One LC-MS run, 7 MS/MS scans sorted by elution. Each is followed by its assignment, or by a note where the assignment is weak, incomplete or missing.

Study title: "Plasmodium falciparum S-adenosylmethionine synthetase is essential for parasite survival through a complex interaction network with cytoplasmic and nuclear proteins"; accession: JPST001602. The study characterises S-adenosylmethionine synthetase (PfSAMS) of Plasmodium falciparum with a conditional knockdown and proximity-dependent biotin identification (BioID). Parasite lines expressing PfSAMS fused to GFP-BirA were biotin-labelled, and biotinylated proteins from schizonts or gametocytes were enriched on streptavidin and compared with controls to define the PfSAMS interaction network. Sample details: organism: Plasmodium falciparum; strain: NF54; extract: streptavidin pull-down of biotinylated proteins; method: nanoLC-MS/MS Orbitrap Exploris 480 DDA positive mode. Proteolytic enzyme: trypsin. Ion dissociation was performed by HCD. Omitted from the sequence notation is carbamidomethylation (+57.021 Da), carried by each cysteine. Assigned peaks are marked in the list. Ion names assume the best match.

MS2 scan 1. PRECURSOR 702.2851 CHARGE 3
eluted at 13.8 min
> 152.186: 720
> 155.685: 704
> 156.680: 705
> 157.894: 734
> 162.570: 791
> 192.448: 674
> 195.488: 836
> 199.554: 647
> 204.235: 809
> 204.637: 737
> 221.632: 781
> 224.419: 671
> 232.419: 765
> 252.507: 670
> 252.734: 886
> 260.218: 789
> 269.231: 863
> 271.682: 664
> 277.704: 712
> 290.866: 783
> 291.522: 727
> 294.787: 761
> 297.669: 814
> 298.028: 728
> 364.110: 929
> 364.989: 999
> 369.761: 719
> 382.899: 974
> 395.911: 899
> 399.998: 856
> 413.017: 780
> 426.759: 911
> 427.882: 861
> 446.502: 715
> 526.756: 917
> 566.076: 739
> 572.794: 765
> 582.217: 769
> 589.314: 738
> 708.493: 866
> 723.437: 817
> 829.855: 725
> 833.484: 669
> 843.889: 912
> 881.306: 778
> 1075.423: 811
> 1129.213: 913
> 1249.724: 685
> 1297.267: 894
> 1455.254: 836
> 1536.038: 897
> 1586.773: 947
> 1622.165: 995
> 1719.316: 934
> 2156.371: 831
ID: unknown

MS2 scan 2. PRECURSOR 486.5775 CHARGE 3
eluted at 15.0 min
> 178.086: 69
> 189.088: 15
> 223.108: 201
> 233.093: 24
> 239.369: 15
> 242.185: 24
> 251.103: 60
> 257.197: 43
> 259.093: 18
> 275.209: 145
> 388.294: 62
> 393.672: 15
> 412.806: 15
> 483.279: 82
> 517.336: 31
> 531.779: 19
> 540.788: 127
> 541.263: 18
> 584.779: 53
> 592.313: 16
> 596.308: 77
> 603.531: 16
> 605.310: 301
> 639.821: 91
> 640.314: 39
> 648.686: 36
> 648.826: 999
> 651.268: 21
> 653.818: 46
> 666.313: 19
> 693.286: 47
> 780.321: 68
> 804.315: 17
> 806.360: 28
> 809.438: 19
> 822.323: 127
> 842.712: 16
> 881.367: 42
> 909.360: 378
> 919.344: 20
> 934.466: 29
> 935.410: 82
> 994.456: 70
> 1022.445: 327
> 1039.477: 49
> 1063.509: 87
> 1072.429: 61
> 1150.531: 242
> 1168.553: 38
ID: no peptide assigned

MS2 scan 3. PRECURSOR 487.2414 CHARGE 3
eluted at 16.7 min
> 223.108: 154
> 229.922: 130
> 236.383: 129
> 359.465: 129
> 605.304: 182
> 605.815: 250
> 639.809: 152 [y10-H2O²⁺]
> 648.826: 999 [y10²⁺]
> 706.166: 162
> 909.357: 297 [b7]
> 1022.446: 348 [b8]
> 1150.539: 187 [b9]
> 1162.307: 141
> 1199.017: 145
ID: YFHEACTLKYK
Conf.: 0.60
Also possible: other [0.40]

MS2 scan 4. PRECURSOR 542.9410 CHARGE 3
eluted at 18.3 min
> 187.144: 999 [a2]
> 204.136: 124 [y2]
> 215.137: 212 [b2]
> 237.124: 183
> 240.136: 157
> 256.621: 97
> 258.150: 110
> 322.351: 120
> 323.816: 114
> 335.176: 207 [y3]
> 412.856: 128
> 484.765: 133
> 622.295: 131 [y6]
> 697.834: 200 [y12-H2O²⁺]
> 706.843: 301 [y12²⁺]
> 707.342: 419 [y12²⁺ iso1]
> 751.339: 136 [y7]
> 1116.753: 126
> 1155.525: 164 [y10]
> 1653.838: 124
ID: TIEKFEKESAEMGK
Conf.: 0.90

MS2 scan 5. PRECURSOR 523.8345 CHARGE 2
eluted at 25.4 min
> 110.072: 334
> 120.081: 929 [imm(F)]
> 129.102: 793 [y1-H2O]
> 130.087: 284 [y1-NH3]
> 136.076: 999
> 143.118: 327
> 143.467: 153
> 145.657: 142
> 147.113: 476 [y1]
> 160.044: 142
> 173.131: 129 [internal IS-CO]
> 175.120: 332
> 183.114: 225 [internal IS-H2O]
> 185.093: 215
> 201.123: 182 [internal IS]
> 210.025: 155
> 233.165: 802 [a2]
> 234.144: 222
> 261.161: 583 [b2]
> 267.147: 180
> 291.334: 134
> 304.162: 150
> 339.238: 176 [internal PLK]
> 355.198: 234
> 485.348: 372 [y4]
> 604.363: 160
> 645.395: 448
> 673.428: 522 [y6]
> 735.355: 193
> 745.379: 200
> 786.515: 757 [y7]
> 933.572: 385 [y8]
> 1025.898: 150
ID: IFISTPLKK
Conf.: 0.90

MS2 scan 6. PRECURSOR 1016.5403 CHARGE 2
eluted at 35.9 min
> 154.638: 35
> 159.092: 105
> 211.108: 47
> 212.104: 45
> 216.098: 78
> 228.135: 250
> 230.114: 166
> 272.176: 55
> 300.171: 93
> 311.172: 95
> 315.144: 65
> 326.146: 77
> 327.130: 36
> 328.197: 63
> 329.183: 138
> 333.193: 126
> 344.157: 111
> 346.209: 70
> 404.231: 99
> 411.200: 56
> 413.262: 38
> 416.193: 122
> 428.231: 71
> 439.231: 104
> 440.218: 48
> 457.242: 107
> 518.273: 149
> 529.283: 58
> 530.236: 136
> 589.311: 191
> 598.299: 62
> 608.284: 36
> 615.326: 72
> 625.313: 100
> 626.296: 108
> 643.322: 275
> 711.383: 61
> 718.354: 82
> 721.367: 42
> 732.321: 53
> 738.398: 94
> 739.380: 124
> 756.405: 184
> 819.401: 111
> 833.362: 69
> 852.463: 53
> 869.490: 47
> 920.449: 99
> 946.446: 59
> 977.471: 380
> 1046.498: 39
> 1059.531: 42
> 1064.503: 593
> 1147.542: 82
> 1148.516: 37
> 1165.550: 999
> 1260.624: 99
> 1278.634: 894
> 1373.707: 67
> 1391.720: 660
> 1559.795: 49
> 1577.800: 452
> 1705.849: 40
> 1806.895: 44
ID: no peptide assigned
Seems to contain ions of: INTQWLLTSGTTEANAWK [z=2] - b2 228.135, b3 329.183, y2 333.193, y3 404.231, b4 457.242, y4 518.273, y5 589.311, b5 643.322, y6 718.354, b6 756.405, y7 819.401, b7 869.490, y8 920.449, y9 977.471, y10 1064.503, y11 1165.550, y12 1278.634, y13 1391.720, y14 1577.800, y15 1705.849, y16 1806.895

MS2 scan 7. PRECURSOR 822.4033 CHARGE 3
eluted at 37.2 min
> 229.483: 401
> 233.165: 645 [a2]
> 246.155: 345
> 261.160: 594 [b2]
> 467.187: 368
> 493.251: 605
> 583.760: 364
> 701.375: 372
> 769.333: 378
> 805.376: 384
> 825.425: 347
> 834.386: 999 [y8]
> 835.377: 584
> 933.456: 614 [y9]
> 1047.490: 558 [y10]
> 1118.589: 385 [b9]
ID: LFECIKDLVNDANVDADESGLK
Conf.: 0.60
Also possible: other [0.40]